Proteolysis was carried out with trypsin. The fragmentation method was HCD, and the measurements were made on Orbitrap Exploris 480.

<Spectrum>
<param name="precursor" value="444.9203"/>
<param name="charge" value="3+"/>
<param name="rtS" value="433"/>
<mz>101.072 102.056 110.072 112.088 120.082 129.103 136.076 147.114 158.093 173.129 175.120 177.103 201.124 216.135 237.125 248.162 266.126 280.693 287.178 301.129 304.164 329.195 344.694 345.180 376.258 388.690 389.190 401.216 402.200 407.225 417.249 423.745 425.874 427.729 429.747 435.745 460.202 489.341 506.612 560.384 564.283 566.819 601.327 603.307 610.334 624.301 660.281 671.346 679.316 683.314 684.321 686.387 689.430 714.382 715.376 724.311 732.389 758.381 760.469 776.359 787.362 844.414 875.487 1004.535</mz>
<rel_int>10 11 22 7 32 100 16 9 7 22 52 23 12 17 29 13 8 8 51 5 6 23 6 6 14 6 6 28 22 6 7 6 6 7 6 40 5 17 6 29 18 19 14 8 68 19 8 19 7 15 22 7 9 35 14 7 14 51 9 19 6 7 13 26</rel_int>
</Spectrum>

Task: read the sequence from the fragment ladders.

The precursor appears at m/z 444.9203 with charge 3+; its neutral mass is 1331.739 Da.

y fragments, read from the C-terminus, starting with one water and one proton (19.018):
y1 147.114: +128.096 = K
y2 248.162: +101.048 = T
y3 376.258: +128.096 = K
y4 489.341: +113.083 = L/I
y5 560.384: +71.043 = A
y6 689.430: +129.046 = E
y7 760.469: +71.039 = A
y8 875.487: +115.018 = D
y9 1004.535: +129.048 = E
Gap between the last y ion and the whole peptide (MH+): 328.21 = unidentified residues

b ladder as read from the N-terminus, with a proton (1.007) as the base:
b2 201.124: +200.117 = a gap that could be L/I + S, or T + V
b? 844.414: +643.290 = unidentified residues

The complement of y 1004.535 lies 128.09 from b 201.124: K

Partial sequence: (200.117 Da)KEDAEALKTK. Each L may be isoleucine.

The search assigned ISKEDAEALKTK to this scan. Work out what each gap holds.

Gap 200.117 -> IS (200.116)
The whole peptide comes to 1331.730 Da, against 1331.739 measured.

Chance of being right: 99%
Peaks accounted for: y1-H2O (129.103); y11 2+ (610.334); y5 (560.384); y9 (1004.535); a2 (173.129); y10 2+ (566.819); y4 (489.341); y3 (376.258); y11-H2O 2+ (601.327); y8 (875.487); y2 (248.162); b2 (201.124); imm E (102.056); y1 (147.114); y7 (760.469); y6 (689.430); y5 2+ (280.693); b8 (844.414); internal SKE (345.180); y11 3+ (407.225)
Likely also present: GAHYKPDYPER (3+), giving y1 (175.120); b3 (266.126); y2 (304.164); y3 (401.216); y4 (564.283); y6 (776.359)